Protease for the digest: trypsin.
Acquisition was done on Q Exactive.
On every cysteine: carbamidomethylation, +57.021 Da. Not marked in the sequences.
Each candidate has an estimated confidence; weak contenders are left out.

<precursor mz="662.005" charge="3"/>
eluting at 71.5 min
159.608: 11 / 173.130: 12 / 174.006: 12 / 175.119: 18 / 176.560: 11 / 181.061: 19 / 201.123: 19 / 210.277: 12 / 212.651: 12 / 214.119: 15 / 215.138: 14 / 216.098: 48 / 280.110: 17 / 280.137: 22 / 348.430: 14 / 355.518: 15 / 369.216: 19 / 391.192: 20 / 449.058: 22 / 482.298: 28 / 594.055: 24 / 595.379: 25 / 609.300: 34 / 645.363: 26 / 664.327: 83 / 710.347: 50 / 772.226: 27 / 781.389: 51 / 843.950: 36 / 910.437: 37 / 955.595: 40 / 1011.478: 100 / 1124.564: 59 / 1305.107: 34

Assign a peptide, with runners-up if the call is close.
* SQYPGTLIITEATFASER | firm

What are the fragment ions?
* 1011.478 = y9
* 1124.564 = y10
* 781.389 = y7
* 710.347 = y6
* 216.098 = b2
* 910.437 = y8
* 609.300 = y5
* 482.298 = internal PGTLI
* 595.379 = internal PGTLII
* 391.192 = y3
* 369.216 = internal PGTL
* 175.119 = y1
* 215.138 = internal TL